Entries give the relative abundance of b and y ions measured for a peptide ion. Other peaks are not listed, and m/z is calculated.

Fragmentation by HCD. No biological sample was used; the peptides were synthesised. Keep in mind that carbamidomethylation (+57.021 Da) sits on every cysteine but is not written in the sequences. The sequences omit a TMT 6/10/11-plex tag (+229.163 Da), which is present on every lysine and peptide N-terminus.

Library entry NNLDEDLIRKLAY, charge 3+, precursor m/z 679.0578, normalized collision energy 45
182.081 11 y1
253.118 5 y2
344.213 56 b1
440.284 4 y5(2+)
458.256 83 b2
496.826 6 y6(2+)
553.368 43 y7(2+)
571.340 33 b3
610.882 6 y8(2+)
656.857 6 b9(2+)
675.403 18 y9(2+)
686.367 91 b4
723.460 22 y4
732.917 4 y10(2+)
815.410 17 b5
930.437 100 b6
1043.521 13 b7
1156.605 6 b8

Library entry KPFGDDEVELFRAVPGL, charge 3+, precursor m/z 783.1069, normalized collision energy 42
132.102 2 y1
189.123 5 y2
286.176 70 y3
294.218 41 b1(2+)
342.744 6 b2(2+)
385.245 3 y4
416.278 14 b3(2+)
444.789 7 b4(2+)
502.302 47 b5(2+)
559.816 100 b6(2+)
587.428 53 b1
612.383 6 y6
624.337 83 b7(2+)
673.871 34 b8(2+)
738.393 86 b9(2+)
759.451 16 y7
794.935 18 b10(2+)
868.469 6 b11(2+)
872.535 22 y8
946.520 7 b12(2+)
982.038 2 b13(2+)
1001.578 17 y9
1003.598 5 b5
1031.572 5 b14(2+)
1100.646 13 y10
1118.625 7 b6
1229.689 19 y11
1247.667 5 b7
1344.716 12 y12
1475.778 3 b9
1516.764 3 y14
1663.833 2 y15
1760.885 5 y16

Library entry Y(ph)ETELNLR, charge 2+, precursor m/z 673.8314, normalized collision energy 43
175.119 100 y1
288.203 25 y2
402.246 16 y3
473.200 26 b1
515.330 37 y4
602.242 25 b2
644.373 9 y5
703.290 22 b3
745.420 17 y6
832.333 62 b4
874.463 9 y7
945.417 17 b5
1059.460 18 b6

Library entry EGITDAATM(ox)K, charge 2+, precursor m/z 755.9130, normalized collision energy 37
359.213 43 b1
376.276 34 y1
416.234 41 b2
523.311 4 y2
529.318 40 b3
624.359 5 y3
630.366 17 b4
695.396 4 y4
745.393 100 b5
766.433 10 y5
816.430 30 b6
881.460 3 y6
887.467 31 b7
982.508 5 y7
988.515 17 b8
1135.550 2 b9
1152.613 3 y9

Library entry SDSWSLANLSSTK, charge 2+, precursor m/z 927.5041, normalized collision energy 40
317.202 21 b1
376.276 41 y1
432.229 100 b2
477.323 23 y2
519.261 55 b3
564.355 25 y3
651.387 31 y4
705.341 30 b4
792.373 55 b5
878.514 15 y6
905.457 24 b6
949.552 13 y7
976.494 21 b7
1090.537 18 b8
1149.668 5 y9
1203.621 3 b9
1290.653 1 b10
1335.747 1 y10
1422.779 2 y11